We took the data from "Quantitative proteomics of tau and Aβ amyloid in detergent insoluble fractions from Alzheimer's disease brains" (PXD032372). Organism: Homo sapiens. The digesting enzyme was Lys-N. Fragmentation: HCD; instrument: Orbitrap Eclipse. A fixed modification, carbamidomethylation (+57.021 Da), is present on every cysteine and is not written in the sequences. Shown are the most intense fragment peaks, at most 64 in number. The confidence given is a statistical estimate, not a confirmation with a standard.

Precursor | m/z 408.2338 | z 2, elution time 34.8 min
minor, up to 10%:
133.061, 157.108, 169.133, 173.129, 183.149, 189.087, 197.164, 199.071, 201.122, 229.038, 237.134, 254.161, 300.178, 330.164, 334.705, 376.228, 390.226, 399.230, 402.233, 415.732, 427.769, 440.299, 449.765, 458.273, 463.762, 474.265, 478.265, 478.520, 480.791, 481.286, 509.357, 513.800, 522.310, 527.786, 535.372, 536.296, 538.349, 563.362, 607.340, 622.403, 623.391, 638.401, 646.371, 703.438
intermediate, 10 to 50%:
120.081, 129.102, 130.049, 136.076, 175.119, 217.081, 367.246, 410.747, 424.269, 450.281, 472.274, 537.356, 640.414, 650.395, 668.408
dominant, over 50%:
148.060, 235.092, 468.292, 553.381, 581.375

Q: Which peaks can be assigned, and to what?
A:
148.060  y1
581.375  b5
553.381  a5
235.092  y2
468.292  b4
668.408  b6
130.049  y1-H2O
450.281  b4-H2O
650.395  b6-H2O
640.414  a6
217.081  y2-H2O
367.246  b3
399.230  precursor-H2O^2
440.299  a4
563.362  b5-H2O
201.122  internal LS
334.705  b6^2
254.161  b2
237.134  b2-NH3
173.129  internal LS-CO
330.164  y3-H2O

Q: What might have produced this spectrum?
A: RPLTLSE, good; PRLTLSE, speculative

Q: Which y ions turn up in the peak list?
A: y1 and y2.

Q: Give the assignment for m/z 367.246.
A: The ion b3 accounts for m/z 367.246: the first 3 residues (RPL), charge 1+.